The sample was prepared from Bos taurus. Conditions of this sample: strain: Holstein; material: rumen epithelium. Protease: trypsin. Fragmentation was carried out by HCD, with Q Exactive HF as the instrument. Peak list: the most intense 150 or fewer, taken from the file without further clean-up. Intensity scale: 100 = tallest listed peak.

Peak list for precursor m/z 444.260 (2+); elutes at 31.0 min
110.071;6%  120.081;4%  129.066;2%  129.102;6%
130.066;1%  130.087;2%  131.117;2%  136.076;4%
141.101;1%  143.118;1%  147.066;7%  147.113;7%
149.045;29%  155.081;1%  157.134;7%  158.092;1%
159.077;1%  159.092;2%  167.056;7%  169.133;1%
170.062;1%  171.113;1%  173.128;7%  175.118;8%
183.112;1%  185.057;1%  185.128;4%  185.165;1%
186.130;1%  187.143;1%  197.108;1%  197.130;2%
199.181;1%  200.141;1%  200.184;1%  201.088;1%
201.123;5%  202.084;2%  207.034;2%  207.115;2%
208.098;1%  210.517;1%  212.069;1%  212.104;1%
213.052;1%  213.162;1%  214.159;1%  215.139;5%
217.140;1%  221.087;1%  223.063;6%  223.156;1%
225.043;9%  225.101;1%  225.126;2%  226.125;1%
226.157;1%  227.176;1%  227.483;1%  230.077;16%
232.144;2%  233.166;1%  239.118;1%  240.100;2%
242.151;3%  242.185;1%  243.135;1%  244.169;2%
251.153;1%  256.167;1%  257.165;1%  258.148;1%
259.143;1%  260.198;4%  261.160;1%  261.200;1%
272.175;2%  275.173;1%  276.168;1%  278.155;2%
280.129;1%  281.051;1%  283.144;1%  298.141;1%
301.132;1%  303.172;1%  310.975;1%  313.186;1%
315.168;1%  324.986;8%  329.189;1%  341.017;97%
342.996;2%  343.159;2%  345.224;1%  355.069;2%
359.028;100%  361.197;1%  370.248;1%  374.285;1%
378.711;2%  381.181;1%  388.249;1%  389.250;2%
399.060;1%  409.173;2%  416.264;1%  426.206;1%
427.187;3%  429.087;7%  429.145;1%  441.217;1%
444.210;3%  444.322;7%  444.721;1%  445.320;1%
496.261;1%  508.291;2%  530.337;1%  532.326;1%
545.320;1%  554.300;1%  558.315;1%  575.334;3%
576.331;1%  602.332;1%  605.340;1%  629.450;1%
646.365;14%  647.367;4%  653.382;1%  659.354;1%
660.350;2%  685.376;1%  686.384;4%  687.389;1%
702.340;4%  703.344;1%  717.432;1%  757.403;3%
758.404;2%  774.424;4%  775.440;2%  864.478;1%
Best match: LQAWLTR - strong
Chemical formula: C41H66N12O10
Calculated monoisotopic mass: 886.5025 Da
Intensity explained: 10%
Cleavages seen: 6 of 6
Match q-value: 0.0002
Species: Bos taurus
Ion assignments:
* 175.118 = y1
* 276.168 = y2
* 389.250 = y3
* 575.334 = y4
* 646.365 = y5
* 774.424 = y6
* 242.151 = b2
* 313.186 = b3
* 158.092 = y1-17
* 259.143 = y2-17
* 757.403 = y6-17
* 378.711 = y6-18^2
* 159.092 = imm. W
* 647.367 = y5 13C
* 758.404 = y6-17 13C